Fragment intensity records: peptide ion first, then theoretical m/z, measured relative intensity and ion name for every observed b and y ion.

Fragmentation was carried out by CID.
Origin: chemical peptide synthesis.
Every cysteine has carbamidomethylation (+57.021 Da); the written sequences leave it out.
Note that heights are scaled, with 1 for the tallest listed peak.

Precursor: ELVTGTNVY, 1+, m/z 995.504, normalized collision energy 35
814.430 = 1.000 = b8
654.309 = 0.368 = y6
715.362 = 0.138 = b7
753.378 = 0.115 = y7
601.319 = 0.057 = b6
553.262 = 0.034 = y5
443.250 = 0.011 = b4
500.271 = 0.011 = b5

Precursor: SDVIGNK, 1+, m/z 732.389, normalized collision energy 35
530.330 = 1.000 = y5
318.177 = 0.400 = y3
431.261 = 0.390 = y4
302.135 = 0.280 = b3
586.283 = 0.200 = b6
415.219 = 0.110 = b4
261.156 = 0.100 = y2
472.240 = 0.100 = b5
645.357 = 0.030 = y6

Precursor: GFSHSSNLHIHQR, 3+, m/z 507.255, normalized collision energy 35
658.334 = 1.000 = y11 2+
546.289 = 0.905 = y9 2+
440.236 = 0.607 = y3
553.320 = 0.583 = y4
484.223 = 0.560 = b9 2+
614.818 = 0.476 = y10 2+
540.765 = 0.202 = b10 2+
830.379 = 0.179 = b8
345.693 = 0.155 = y5 2+
690.379 = 0.131 = y5
402.235 = 0.119 = y6 2+
429.188 = 0.095 = b4
303.178 = 0.083 = y2
205.097 = 0.071 = b2
609.294 = 0.071 = b11 2+
673.323 = 0.071 = b12 2+
292.129 = 0.060 = b3
277.164 = 0.048 = y4 2+
175.119 = 0.036 = y1
516.220 = 0.036 = b5
717.295 = 0.036 = b7
220.622 = 0.024 = y3 2+
459.257 = 0.024 = y7 2+
967.438 = 0.024 = b9
803.464 = 0.012 = y6
917.506 = 0.012 = y7
1080.522 = 0.012 = b10

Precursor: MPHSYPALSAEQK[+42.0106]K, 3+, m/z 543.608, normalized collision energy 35
449.218 = 1.000 = b8 2+
574.320 = 0.960 = y4
732.389 = 0.930 = y6
741.856 = 0.850 = b13 2+
366.698 = 0.780 = y6 2+
528.253 = 0.660 = b10 2+
492.734 = 0.540 = b9 2+
645.357 = 0.500 = y5
592.774 = 0.460 = b11 2+
897.429 = 0.400 = b8
423.240 = 0.380 = y7 2+
784.345 = 0.350 = b7
445.277 = 0.320 = y3
317.218 = 0.230 = y2
700.862 = 0.230 = y12 2+
323.182 = 0.210 = y5 2+
507.285 = 0.210 = y9 2+
656.803 = 0.200 = b12 2+
845.473 = 0.140 = y7
392.676 = 0.110 = b7 2+
984.461 = 0.100 = b9
287.663 = 0.080 = y4 2+
713.308 = 0.070 = b6
616.255 = 0.060 = b5
229.101 = 0.050 = b2
357.157 = 0.050 = b6 2+
458.759 = 0.030 = y8 2+
749.388 = 0.030 = y13 2+
227.099 = 0.020 = b4 2+
1055.498 = 0.020 = b10
159.113 = 0.010 = y2 2+
183.583 = 0.010 = b3 2+
632.333 = 0.010 = y11 2+
916.510 = 0.010 = y8

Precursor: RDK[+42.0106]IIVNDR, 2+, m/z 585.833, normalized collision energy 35
996.547 = 1.000 = b8
899.531 = 0.280 = y7
668.409 = 0.220 = b5
767.477 = 0.210 = b6
175.119 = 0.190 = y1
1014.558 = 0.150 = y8
272.135 = 0.120 = b2
555.325 = 0.120 = b4
881.520 = 0.100 = b7
616.341 = 0.070 = y5
729.425 = 0.070 = y6
503.257 = 0.050 = y4
442.241 = 0.040 = b3
404.189 = 0.030 = y3
290.146 = 0.020 = y2
334.708 = 0.010 = b5 2+

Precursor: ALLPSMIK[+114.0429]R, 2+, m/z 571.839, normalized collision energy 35
423.237 = 1.000 = y6 2+
845.466 = 0.430 = y6
479.779 = 0.380 = y7 2+
298.213 = 0.070 = b3
185.128 = 0.050 = b2
530.341 = 0.040 = y3
748.413 = 0.030 = y5
958.550 = 0.030 = y7
417.257 = 0.020 = y2
536.321 = 0.020 = y8 2+
613.338 = 0.020 = b6
661.381 = 0.020 = y4
968.560 = 0.020 = b8
482.297 = 0.010 = b5
484.784 = 0.010 = b8 2+
726.422 = 0.010 = b7

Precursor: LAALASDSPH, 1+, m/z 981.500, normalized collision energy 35
729.378 = 1.000 = b8
613.258 = 0.990 = y6
542.221 = 0.870 = y5
797.379 = 0.840 = y8
726.342 = 0.660 = y7
826.430 = 0.380 = b9
642.346 = 0.310 = b7
440.287 = 0.300 = b5
527.319 = 0.290 = b6
340.162 = 0.250 = y3
455.188 = 0.230 = y4
369.250 = 0.190 = b4
868.416 = 0.120 = y9

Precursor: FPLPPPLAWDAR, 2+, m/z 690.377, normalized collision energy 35
511.775 = 1.000 = y9 2+
1022.542 = 0.800 = y9
925.489 = 0.250 = y8
1134.598 = 0.230 = b10
568.317 = 0.190 = y10 2+
246.156 = 0.170 = y2
1135.626 = 0.150 = y10
463.248 = 0.130 = y8 2+
358.213 = 0.120 = b3
828.436 = 0.080 = y7
245.128 = 0.070 = b2
414.722 = 0.040 = y7 2+
455.265 = 0.030 = b4
616.843 = 0.020 = y11 2+
618.299 = 0.020 = y5
547.262 = 0.010 = y4